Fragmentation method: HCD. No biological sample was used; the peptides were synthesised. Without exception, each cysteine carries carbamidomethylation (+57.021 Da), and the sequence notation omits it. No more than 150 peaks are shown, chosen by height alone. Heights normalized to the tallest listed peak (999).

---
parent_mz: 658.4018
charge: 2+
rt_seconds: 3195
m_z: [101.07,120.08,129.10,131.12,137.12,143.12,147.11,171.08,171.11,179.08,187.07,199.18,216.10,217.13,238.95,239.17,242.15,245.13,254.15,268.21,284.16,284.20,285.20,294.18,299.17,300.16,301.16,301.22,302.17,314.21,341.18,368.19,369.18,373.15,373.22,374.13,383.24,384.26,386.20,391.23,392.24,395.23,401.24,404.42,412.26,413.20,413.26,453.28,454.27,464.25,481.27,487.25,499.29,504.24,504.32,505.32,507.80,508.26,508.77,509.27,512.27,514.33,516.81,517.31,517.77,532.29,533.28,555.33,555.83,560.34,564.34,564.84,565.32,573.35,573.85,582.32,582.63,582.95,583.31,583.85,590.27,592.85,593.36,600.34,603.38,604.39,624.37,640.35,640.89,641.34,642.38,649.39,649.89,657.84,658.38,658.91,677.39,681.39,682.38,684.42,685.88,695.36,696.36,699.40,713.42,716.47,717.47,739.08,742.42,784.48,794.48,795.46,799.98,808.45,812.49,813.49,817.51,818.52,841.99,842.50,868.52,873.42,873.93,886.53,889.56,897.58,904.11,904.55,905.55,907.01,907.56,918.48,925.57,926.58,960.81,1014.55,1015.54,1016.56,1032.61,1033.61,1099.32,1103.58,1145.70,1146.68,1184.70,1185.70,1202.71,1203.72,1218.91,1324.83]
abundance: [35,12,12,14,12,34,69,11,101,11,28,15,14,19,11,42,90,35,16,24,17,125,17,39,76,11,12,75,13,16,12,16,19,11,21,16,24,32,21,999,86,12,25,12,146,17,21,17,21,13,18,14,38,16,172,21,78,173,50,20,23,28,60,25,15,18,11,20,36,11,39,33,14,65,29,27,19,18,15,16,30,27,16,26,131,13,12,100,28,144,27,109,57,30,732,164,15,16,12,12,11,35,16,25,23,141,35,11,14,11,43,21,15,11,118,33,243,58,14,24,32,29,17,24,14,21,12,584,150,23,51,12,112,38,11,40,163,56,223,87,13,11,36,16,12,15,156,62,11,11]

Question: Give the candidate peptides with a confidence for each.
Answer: IGLQSTIVIPFK
Match probability: 0.99

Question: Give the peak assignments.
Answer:
| m/z | ion |
|---|---|
| 391.23 | y3 |
| 904.55 | y8 |
| 817.51 | y7 |
| 1032.61 | y9 |
| 504.32 | y4 |
| 1202.71 | y11 |
| 905.55 | y8 isotope |
| 412.26 | b4 |
| 716.47 | y6 |
| 603.38 | y5 |
| 284.20 | b3 |
| 812.49 | b8 |
| 925.57 | b9 |
| 649.39 | precursor-H2O++ |
| 171.11 | b2 |
| 242.15 | internal-LQ |
| 1033.61 | y9 isotope |
| 392.24 | y3 isotope |
| 507.80 | y9-H2O++ |
| 299.17 | internal-GLQ |
| 147.11 | y1 |
| 573.35 | y10++ |
| 1203.72 | y11 isotope |
| 516.81 | y9++ |
| 818.52 | y7 isotope |
| 649.89 | precursor-H2O++ isotope |
| 907.56 | b9-H2O |
| 794.48 | b8-H2O |
| 294.18 | y2 |
| 564.34 | y10-H2O++ |
| 926.58 | b9 isotope |
| 499.29 | b5 |
| 1145.70 | y10 |
| 101.07 | immonium Q |
| 717.47 | y6 isotope |
| 245.13 | internal-PF |
| 143.12 | a2 |
| 564.84 | y10-H2O++ isotope |
| 813.49 | b8 isotope |
| 384.26 | a4 |
| 573.85 | y10++ isotope |
| 582.32 | b6-H2O |
| 592.85 | y11-H2O++ |
| 600.34 | b6 |
| 401.24 | internal-STIV |
| 886.53 | y8-H2O |
| 713.42 | b7 |
| 386.20 | internal-GLQS |
| 795.46 | b8-NH3 |
| 413.26 | b4 isotope |
| 373.22 | y3-H2O |
| 505.32 | y4 isotope |
| 217.13 | internal-PF-CO |
| 481.27 | b5-H2O |
| 285.20 | b3 isotope |
| 284.16 | internal-STI-H2O |
| 593.36 | y11-H2O++ isotope |
| 314.21 | internal-TIV |
| 1185.70 | y11-NH3 |
| 583.31 | b6-NH3 |
| 216.10 | internal-QS |
| 604.39 | y5 isotope |
| 302.17 | internal-STI |
| 1184.70 | y11-H2O |
| 129.10 | y1-H2O |
| 395.23 | b4-NH3 |
| 120.08 | immonium F |

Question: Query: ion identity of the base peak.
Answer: The m/z 391.23 peak is y3, meaning the last 3 residues (PFK), charge 1+.

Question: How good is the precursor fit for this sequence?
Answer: We calculate m/z 658.4028, so the error is -1.6 ppm.

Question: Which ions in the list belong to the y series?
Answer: y1, y2, y3, y4, y5, y6, y7, y8, y9, y10 and y11.

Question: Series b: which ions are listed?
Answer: b2, b3, b4, b5, b6, b7, b8 and b9.